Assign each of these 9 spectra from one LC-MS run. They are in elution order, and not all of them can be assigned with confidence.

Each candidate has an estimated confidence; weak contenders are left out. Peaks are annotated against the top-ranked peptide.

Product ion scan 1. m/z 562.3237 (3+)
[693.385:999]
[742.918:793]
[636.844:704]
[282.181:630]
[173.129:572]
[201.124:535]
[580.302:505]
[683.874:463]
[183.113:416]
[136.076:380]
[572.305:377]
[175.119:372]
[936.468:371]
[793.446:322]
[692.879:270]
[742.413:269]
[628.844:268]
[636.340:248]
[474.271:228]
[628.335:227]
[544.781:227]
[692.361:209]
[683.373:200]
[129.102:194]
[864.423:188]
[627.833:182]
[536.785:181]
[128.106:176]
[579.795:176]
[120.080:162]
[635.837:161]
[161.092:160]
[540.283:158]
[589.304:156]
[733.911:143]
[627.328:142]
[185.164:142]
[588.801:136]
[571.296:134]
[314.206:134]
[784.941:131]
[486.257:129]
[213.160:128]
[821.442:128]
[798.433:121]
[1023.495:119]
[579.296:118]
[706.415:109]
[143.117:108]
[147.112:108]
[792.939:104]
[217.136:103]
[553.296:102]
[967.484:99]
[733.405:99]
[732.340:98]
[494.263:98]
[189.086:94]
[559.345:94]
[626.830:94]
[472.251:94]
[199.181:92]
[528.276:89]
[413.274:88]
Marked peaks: 175.119 y1 +R, 474.271 y4 +PTT, 494.263 y8²⁺, 544.781 y9²⁺ +T, 580.302 y10²⁺ +A, 636.844 y11²⁺ +I, 693.385 y12²⁺ +L, 742.918 y13²⁺ +V, 793.446 y14²⁺ +T, 201.124 b2 +VT, 413.274 b4 +VL, 571.296 y10-H2O²⁺, 627.833 y11-H2O²⁺, 628.335 y11-NH3²⁺, 733.911 y13-H2O²⁺, 784.941 y14-NH3²⁺, 183.113 b2-H2O, 282.181 b3-H2O, 173.129 a2, 185.164 internal VL-CO, 213.160 internal VL, 314.206 internal TVL, 120.080 Imm-F
Likeliest peptide: VTVLIATGFH(+15.99)RPTTR, probability 50% / VTVLIATGFHRP(+15.99)TTR, probability 15%
The peaks do not settle the modification site.

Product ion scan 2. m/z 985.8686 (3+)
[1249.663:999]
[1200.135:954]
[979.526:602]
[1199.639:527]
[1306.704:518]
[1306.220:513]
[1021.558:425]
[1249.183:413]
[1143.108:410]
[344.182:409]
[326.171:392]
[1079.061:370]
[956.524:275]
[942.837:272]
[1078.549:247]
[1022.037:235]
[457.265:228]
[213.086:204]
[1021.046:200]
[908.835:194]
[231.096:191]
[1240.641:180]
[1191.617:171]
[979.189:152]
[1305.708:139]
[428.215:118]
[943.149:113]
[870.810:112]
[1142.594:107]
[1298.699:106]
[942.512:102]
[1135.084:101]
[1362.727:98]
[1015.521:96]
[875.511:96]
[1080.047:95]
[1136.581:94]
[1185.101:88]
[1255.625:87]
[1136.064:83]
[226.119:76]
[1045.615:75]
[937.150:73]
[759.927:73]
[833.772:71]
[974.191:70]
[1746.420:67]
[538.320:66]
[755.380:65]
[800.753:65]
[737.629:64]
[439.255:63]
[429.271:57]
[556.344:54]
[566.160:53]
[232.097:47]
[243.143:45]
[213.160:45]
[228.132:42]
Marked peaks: 875.511 y8, 1045.615 y10 +GI, 956.524 y19²⁺, 1021.046 y20²⁺ +E, 1078.549 y21²⁺ +D, 1142.594 y22²⁺ +K, 1199.639 y23²⁺ +N, 1249.183 y24²⁺ +V, 1305.708 y25²⁺ +I, 870.810 y25³⁺, 231.096 b2 +ET, 344.182 b3 +I, 457.265 b4 +I, 556.344 b5 +V, 1240.641 y24-NH3²⁺, 213.086 b2-H2O, 326.171 b3-H2O, 439.255 b4-H2O, 538.320 b5-H2O, 429.271 a4, 979.189 p-H2O³⁺, 979.526 p-NH3³⁺, 428.215 internal PGTTA, 1200.135 y23²⁺ 13C, 1306.220 y25²⁺ 13C
Likeliest peptide: ETIIVNKDEGPRPGTTAEGISGLRPAFK with an M+2 precursor, probability 90%
Modifications: none
Bonds covered: 10 of 27
Order taken from the database: E1-T2, G10-E18, G19-I20, S21-K28

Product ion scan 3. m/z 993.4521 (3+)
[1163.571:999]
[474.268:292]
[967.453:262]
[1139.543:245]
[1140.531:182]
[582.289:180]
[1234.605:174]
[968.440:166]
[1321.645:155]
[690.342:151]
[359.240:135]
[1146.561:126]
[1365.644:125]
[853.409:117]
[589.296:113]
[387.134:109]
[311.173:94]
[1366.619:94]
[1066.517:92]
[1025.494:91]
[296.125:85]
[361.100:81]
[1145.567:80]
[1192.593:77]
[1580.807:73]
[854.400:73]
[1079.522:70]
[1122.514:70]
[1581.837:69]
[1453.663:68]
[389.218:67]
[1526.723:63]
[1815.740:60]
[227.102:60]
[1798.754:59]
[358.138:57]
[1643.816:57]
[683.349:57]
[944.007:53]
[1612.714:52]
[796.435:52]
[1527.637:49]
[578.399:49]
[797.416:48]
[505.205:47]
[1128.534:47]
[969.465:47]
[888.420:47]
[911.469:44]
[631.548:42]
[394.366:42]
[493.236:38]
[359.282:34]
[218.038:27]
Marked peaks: 359.240 y3 +IAR, 474.268 y4 +D, 589.296 y5 +N(+0.98), 690.342 y6 +T, 853.409 y7 +Y, 967.453 y8 +N, 1066.517 y9 +V, 1163.571 y10 +P, 582.289 y10²⁺, 1234.605 y11 +A, 1321.645 y12 +S, 1612.714 y14 +C(+57.02)M, 683.349 b5, 796.435 b6 +L, 1025.494 b8 +ND, 1139.543 b9 +N, 1365.644 b11 +PE, 1366.619 b23²⁺, 1145.567 y10-H2O, 1146.561 y10-NH3, 1122.514 b9-NH3, 227.102 internal PE, 311.173 internal PVN, 387.134 internal PEC(+57.02)
Likeliest peptide: KLYDYLNDNPEC(+57.02)MSAPVNYTN(+0.98)DIAR with an M+1 precursor, probability 90%
Modifications: carbamidomethylation on C12 and deamidation on N21
Bonds covered: 16 of 24
Order taken from the database: K1-Y5, N7-D8, P10-E11, C12-M13, A24-R25

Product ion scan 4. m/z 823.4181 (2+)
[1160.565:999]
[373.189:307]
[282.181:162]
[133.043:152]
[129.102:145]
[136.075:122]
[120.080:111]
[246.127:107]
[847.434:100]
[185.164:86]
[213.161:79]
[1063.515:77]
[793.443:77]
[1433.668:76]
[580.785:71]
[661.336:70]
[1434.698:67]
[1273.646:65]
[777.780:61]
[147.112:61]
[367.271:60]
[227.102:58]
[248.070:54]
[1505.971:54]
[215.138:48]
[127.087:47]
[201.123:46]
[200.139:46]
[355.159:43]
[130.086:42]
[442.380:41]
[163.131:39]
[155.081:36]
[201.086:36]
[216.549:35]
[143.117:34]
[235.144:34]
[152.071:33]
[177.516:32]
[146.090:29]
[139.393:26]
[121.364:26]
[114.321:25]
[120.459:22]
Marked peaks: 847.434 y7, 1063.515 y9 +TN(+0.98), 1160.565 y10 +P, 580.785 y10²⁺, 1273.646 y11 +I, 1433.668 y12 +C(+57.02), 213.161 b2 +VL, 373.189 b3 +C(+57.02), 185.164 a2, 133.043 Imm-C(cam)
Likeliest peptide: VLC(+57.02)IPTN(+0.98)EEVMIAR, probability 80%

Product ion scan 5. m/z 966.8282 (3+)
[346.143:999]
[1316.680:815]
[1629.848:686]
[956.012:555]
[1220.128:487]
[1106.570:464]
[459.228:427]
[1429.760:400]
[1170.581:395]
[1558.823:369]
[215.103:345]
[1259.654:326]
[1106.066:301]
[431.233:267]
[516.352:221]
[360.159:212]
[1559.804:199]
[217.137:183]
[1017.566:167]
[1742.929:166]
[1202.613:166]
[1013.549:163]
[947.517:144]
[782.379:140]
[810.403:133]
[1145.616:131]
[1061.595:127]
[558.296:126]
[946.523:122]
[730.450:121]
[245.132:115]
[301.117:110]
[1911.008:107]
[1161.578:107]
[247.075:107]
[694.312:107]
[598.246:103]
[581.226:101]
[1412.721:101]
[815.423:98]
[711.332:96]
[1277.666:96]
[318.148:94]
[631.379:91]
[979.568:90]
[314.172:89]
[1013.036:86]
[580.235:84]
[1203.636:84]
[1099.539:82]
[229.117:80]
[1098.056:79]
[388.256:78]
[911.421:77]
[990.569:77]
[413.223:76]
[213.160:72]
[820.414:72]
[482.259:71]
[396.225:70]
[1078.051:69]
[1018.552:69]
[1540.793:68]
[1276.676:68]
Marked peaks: 388.256 y4, 516.352 y5 +K, 631.379 y6 +D, 730.450 y7 +V, 946.523 y9 +TD, 1017.566 y10 +A, 1145.616 y12 +GA, 1259.654 y14 +GG, 1316.680 y15 +G, 1429.760 y16 +L, 1558.823 y17 +E, 1629.848 y18 +A, 815.423 y18²⁺, 1742.929 y19 +I, 1911.008 y21 +PA, 956.012 y21²⁺, 1013.036 y22²⁺ +N, 1106.066 y24²⁺ +GE, 1170.581 y25²⁺ +E, 1220.128 y26²⁺ +V, 1276.676 y27²⁺ +I, 215.103 b2 +VD, 346.143 b3 +M, 459.228 b4 +I, 558.296 b5 +V, 1412.721 y16-NH3, 1540.793 y17-H2O, 1161.578 y25-H2O²⁺, 318.148 a3, 431.233 a4, 213.160 internal IV, 217.137 internal MI-CO, 229.117 internal VE, 245.132 internal MI, 247.075 internal DM, 301.117 internal GEN, 314.172 internal IAE, 360.159 internal DMI, 396.225 internal NPAI, 482.259 internal PAIAE, 1106.570 y24²⁺ 13C
Likeliest peptide: VDMIVEGENPAIAELGGGGAATDVDKAVAK with an M+1 precursor, probability 99%
Modifications: none
Bonds covered: 20 of 29
Order taken from the database: V1-D2, G7-E8, P10-A11, G19-A20, T22-D23, A27-K30

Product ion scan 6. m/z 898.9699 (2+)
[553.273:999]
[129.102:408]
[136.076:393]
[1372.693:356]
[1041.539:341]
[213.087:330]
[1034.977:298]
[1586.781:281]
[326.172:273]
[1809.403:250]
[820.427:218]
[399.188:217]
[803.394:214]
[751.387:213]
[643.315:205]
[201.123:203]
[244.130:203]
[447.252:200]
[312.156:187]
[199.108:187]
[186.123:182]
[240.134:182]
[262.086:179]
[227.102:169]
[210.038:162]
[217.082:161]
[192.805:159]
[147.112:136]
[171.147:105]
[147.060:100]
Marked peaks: 147.112 y1 +K, 553.273 y5, 1041.539 y9, 1372.693 y12 +SML, 1586.781 y14 +DV, 326.172 b3 +IPD, 643.315 b6 +VSM, 129.102 y1-H2O, 312.156 internal PDV, 399.188 internal PDVS
Likeliest peptide: IPDVSMLVFIEPN(+0.98)GHK, probability 80%

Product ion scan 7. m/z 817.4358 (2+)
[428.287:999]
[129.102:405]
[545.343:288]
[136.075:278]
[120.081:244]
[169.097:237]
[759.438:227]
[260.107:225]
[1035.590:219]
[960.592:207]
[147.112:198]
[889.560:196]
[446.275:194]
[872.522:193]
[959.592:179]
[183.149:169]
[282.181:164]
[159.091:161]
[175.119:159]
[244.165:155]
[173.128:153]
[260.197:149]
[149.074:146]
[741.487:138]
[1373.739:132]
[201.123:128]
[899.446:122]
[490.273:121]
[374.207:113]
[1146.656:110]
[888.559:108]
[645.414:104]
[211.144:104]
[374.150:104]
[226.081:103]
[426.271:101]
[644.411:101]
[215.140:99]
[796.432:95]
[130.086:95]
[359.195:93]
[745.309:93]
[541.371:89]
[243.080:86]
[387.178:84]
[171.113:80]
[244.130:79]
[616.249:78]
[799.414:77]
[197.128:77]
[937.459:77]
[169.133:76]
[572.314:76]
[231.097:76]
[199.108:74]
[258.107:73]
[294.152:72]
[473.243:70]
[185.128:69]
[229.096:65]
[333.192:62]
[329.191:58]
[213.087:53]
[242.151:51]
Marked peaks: 147.112 y1 +K, 260.197 y2 +I, 428.287 y4 +PA, 541.371 y5 +I, 741.487 y7 +SI, 888.559 y8 +F, 959.592 y9 +A, 260.107 b2 +MQ, 374.150 b3 +N, 745.309 b7, 129.102 y1-H2O, 130.086 y1-NH3, 243.080 b2-NH3, 229.096 internal NGG, 282.181 internal IPA, 120.081 Imm-F, 159.091 Imm-W, 889.560 y8 13C, 960.592 y9 13C
Likeliest peptide: MQNGGWAFSIIPAIK with an M+1 precursor, probability 99%
Modifications: none
Bonds covered: 9 of 14
Order taken from the database: M1-Q2, G4-W6, S9-I10, P12-A13

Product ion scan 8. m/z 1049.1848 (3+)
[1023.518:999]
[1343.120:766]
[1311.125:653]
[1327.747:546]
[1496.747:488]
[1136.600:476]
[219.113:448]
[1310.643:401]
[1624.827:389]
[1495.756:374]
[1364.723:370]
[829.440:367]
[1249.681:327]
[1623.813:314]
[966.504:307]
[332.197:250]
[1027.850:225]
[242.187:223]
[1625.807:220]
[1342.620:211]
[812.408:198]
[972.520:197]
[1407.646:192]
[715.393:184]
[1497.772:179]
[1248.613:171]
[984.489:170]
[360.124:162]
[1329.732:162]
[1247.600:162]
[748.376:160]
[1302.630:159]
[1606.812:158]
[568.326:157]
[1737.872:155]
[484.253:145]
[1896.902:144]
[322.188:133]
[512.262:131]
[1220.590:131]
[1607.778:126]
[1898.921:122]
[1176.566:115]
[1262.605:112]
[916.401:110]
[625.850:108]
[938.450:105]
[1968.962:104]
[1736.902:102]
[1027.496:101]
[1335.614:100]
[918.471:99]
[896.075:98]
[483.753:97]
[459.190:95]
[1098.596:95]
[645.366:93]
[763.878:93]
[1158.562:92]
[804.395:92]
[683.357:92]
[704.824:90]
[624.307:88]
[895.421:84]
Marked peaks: 322.188 y2 +FR, 568.326 y4 +FV, 715.393 y5 +F, 829.440 y6 +N, 966.504 y7 +H, 483.753 y7²⁺, 1023.518 y8 +G, 512.262 y8²⁺, 1136.600 y9 +L, 1249.681 y10 +L, 1364.723 y11 +D, 1495.756 y12 +M, 748.376 y12²⁺, 1623.813 y13 +Q, 812.408 y13²⁺, 1736.902 y14 +I, 1896.902 y15 +C(+57.02), 984.489 y16²⁺ +A, 1220.590 y20²⁺, 1342.620 y22²⁺ +PM(+15.99), 219.113 b2 +FA, 332.197 b3 +I, 918.471 b8, 1176.566 b10 +EE, 1247.600 b11 +A, 624.307 b11²⁺, 1407.646 b12 +C(+57.02), 1158.562 b10-H2O, 242.187 internal IK, 360.124 internal PM(+15.99)D, 459.190 internal PM(+15.99)DV, 484.253 y7²⁺ 13C, 1248.613 b11 13C, 1343.120 y22²⁺ 13C, 1624.827 y13 13C
Likeliest peptide: FAIKPM(+15.99)DVEEAC(+57.02)IQMDLLGHNFFVFR with an M+2 precursor, probability 90% / FAIKP(+15.99)MDVEEAC(+57.02)IQMDLLGHNFFVFR with an M+2 precursor, probability 10%
The peaks do not settle the modification site.
Modifications: oxidation on M6 and carbamidomethylation on C12
Bonds covered: 19 of 25
Order taken from the database: F1-A2, P5-M6, D7-V8, F23-V24, F25-R26

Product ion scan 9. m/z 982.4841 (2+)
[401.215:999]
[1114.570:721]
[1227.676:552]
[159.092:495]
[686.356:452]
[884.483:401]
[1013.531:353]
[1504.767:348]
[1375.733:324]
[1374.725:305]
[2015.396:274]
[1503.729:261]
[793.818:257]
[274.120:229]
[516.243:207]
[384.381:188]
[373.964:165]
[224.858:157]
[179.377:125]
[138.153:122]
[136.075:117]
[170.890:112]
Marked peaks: 401.215 y3 +PER, 516.243 y4 +D, 686.356 y6 +GL, 884.483 y8 +VV, 1013.531 y9 +E, 1114.570 y10 +T, 1227.676 y11 +L, 1374.725 y12 +F, 274.120 b2 +WS, 159.092 Imm-W, 1375.733 y12 13C
Likeliest peptide: WSWEFLTEVVGLDPER with an M+1 precursor, probability 99%
Modifications: none
Bonds covered: 9 of 15
Order taken from the database: W1-S2, W3-E4, G11-L12, P14-R16

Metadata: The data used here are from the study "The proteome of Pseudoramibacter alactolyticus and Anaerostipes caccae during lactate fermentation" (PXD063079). Species in the dataset: Anaerostipes caccae and Pseudoramibacter alactolyticus. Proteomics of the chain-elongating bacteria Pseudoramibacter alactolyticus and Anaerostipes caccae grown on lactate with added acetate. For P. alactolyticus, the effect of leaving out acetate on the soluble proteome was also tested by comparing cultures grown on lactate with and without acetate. Conditions of this sample: material: cells; time: mid-exponential phase. The enzyme used for digestion was trypsin. Mass spectrometer Q Exactive, fragmentation HCD.